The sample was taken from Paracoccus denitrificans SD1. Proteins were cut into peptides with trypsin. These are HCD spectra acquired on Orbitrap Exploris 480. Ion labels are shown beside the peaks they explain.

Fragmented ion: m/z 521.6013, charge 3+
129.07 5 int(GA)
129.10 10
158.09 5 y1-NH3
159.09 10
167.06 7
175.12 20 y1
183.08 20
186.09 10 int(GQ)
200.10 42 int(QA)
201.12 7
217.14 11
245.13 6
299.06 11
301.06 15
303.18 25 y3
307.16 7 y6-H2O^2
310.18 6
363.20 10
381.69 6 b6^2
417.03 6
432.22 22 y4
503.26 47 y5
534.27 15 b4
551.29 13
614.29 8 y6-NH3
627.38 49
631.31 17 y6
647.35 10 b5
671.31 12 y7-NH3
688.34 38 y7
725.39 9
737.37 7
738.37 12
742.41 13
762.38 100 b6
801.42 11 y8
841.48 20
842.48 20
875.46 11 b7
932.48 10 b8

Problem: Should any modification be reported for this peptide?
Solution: Nope.

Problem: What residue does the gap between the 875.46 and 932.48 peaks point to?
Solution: It works out to 57.02, which fits glycine (G) (residue mass 57.02).

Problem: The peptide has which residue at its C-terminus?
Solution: Arginine, symbol R.

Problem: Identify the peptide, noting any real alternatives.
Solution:
1. VRDYIDIGQAEGAR	high

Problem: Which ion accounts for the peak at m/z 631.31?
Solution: The peak at m/z 631.31 belongs to y6, i.e. the last 6 residues (QAEGAR), charge 1+.

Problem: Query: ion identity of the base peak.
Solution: The annotation at m/z 762.38 is b6, which stands for the first 6 residues (VRDYID), charge 1+.